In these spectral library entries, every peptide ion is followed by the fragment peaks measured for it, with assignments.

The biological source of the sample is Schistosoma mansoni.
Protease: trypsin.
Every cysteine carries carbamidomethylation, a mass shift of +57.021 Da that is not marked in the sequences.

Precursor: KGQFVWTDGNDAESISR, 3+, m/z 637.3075
136.076: 0.15
158.092: 0.07 [y1-NH3]
159.077: 0.07 [internal DA-CO]
159.092: 0.35 [W immonium]
169.133: 0.10
173.092: 0.07 [internal AE-CO]
173.129: 0.05 [internal SI-CO]
175.119: 0.25 [y1]
183.149: 0.05
187.071: 0.05 [internal DA]
198.411: 0.07
201.087: 0.09 [internal AE]
201.123: 0.05 [internal SI]
212.103: 0.07
217.082: 0.08 [internal TD]
245.124: 0.12 [y2-NH3]
256.129: 0.05
262.151: 0.22 [y2]
287.099: 0.07 [internal DGN]
297.157: 0.07 [b3-NH3]
299.139: 0.05
314.183: 0.07 [b3]
333.155: 0.11 [internal GQF]
371.167: 0.05
373.165: 0.10
375.236: 0.16 [y3]
402.126: 0.06 [internal DGND]
432.225: 0.05 [internal GQFV]
444.224: 0.06 [b4-NH3]
461.251: 0.12 [b4]
462.267: 1.00 [y4]
503.174: 0.05
532.324: 0.17 [a5]
543.292: 0.12 [b5-NH3]
560.319: 0.67 [b5]
573.299: 0.20 [y5-H2O]
591.310: 0.98 [y5]
598.301: 0.13
609.298: 0.11
644.337: 0.07 [y6-H2O]
662.347: 0.82 [y6]
689.253: 0.08
700.378: 0.09
718.399: 0.09 [a6]
729.374: 0.06 [b6-NH3]
746.401: 0.29 [b6]
759.364: 0.06 [y7-H2O]
772.366: 0.09
777.374: 0.52 [y7]
847.443: 0.14 [b7]
859.393: 0.20 [b16-H2O^2]
865.505: 0.06
872.502: 0.08
891.418: 0.16 [y8]
931.417: 0.14 [y9-NH3]
948.438: 0.27 [y9]
960.444: 0.15
962.469: 0.16 [b8]
980.471: 0.07
1046.438: 0.11 [y10-NH3]
1055.535: 0.06
1063.467: 0.32 [y10]
1164.509: 0.16 [y11]
1598.707: 0.10
Confidence in the match: very high

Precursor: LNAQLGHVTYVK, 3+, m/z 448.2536
101.071: 0.14 [Q immonium]
110.071: 0.18 [H immonium]
113.071: 0.03
119.049: 0.05
120.081: 0.39
129.102: 0.25 [y1-H2O]
136.076: 1.00 [Y immonium]
141.065: 0.05
141.102: 0.05
147.112: 0.25 [y1]
155.082: 0.04
158.092: 0.16
175.119: 0.28
183.077: 0.07
183.113: 0.32
186.088: 0.10
196.145: 0.24
198.254: 0.08
200.103: 0.14
200.139: 0.04 [a2]
211.108: 0.13 [b2-NH3]
224.139: 0.06
228.134: 0.13 [b2]
246.181: 0.10 [y2]
259.165: 0.22
283.144: 0.12
294.156: 0.04 [internal GHV]
297.120: 0.06
299.171: 0.05 [b3]
304.162: 0.09
308.172: 0.03 [internal LGH]
314.146: 0.08 [internal NAQ]
346.176: 0.04
360.029: 0.05
374.172: 0.05
375.198: 0.50
389.167: 0.06
398.793: 0.05
409.245: 0.06 [y3]
419.203: 0.03
445.253: 0.06
490.278: 0.03
510.292: 0.21 [y4]
522.267: 0.60
540.257: 0.03
558.267: 0.05
558.335: 0.05
600.313: 0.03
609.360: 0.09 [y5]
657.334: 0.10
671.354: 0.06
671.419: 0.20
685.329: 0.19
721.044: 0.11
723.044: 0.19
746.418: 0.08 [y6]
770.417: 0.07
797.404: 0.03
803.441: 0.34 [y7]
852.439: 0.04
870.445: 0.06
916.524: 0.24 [y8]
926.511: 0.06
1027.563: 0.03 [y9-NH3]
Confidence in the match: very high